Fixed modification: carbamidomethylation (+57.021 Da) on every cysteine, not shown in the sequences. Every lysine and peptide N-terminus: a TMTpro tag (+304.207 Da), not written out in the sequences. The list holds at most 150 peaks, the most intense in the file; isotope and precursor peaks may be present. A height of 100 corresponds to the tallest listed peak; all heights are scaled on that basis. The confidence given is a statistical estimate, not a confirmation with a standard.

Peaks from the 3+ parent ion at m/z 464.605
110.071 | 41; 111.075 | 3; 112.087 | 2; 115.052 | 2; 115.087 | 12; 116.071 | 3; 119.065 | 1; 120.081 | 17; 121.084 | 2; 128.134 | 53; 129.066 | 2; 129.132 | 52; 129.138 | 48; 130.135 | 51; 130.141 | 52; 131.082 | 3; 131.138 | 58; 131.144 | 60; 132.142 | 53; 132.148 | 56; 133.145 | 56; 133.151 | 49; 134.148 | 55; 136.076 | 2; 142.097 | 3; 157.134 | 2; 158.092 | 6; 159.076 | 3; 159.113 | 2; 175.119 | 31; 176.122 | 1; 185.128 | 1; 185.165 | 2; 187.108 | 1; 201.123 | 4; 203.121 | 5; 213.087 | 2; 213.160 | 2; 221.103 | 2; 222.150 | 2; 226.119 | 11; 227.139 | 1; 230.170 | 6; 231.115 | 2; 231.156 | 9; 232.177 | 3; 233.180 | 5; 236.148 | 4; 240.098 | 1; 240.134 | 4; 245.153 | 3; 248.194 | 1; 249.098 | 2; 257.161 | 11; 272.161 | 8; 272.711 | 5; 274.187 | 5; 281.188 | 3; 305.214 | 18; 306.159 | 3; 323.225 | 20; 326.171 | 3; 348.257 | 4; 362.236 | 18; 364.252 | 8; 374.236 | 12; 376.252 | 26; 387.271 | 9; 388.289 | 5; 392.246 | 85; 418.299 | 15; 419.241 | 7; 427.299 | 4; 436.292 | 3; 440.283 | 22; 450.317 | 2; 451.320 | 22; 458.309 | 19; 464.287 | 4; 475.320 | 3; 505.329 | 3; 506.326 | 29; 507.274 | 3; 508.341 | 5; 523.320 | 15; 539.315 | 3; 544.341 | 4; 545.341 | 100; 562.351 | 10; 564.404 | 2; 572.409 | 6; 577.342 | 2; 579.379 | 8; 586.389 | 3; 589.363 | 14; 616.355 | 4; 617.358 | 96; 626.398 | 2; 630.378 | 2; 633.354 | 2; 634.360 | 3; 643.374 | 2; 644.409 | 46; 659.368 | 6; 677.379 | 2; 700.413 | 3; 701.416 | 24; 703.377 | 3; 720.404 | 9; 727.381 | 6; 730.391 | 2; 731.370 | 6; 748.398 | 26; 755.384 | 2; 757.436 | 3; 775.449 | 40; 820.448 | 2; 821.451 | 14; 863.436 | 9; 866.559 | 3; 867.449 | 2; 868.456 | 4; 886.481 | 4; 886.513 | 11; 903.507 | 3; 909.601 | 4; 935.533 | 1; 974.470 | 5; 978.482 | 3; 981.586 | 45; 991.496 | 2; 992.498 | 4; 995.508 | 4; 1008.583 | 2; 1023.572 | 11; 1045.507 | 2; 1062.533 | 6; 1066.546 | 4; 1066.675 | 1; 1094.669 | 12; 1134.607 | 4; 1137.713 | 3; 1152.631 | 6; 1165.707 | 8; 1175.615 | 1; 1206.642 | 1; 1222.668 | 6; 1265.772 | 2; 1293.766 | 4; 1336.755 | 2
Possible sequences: {"SPQMVSAIVR": "secure"}
Formula: C54[13C]7H107N15[15N]2O17S | Calculated monoisotopic mass: 1390.7927 Da | Share of listed intensity explained: 65% | Bond coverage: 9 of 9 | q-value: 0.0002 | Protein match: Catenin beta-1 (Ctnnb1, Q9WU82) | Protein's organism: Rattus norvegicus | Precursor neutral mass: 1390.793 Da | Residues the ladder does not order: none
Fragment annotation:
- 112.087: imm. R-NH3
- 128.134: reporter ion
- 129.132: reporter ion
- 129.138: reporter ion
- 130.135: reporter ion
- 130.141: reporter ion
- 131.082: internal-SA-CO
- 131.138: reporter ion
- 131.144: reporter ion
- 132.142: reporter ion
- 132.148: reporter ion
- 133.145: reporter ion
- 133.151: reporter ion
- 134.148: reporter ion
- 157.134: internal-AI-CO
- 158.092: y1-NH3
- 159.076: internal-SA
- 159.113: internal-VS-CO
- 175.119: y1
- 176.122: y1 isotope
- 185.128: internal-AI
- 185.165: internal-IV-CO
- 187.108: internal-VS
- 203.121: internal-MV-CO
- 213.160: internal-IV
- 226.119: internal-PQ
- 231.115: internal-MV
- 257.161: y2-NH3
- 272.161: internal-SAI
- 274.187: y2
- 305.214: whole tag
- 364.252: a1
- 387.271: y3
- 392.246: b1
- 458.309: y4
- 545.341: y5
- 589.363: a3
- 617.358: b3
- 626.398: y6-H2O
- 644.409: y6
- 720.404: a4
- 730.391: b4-H2O
- 731.370: b4-NH3
- 748.398: b4
- 757.436: y7-H2O
- 775.449: y7
- 886.481: y8-NH3
- 903.507: y8

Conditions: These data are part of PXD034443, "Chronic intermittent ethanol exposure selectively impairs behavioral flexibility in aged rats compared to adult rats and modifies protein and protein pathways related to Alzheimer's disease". The sample originates from Rattus norvegicus. The sample: material: hippocampus; time: aged (70 weeks old at start); tmt mix: ethanol gavage and water gavage rats; fraction: 8. The proteins underwent trypsin digestion. The instrument in this experiment was Q Exactive HF.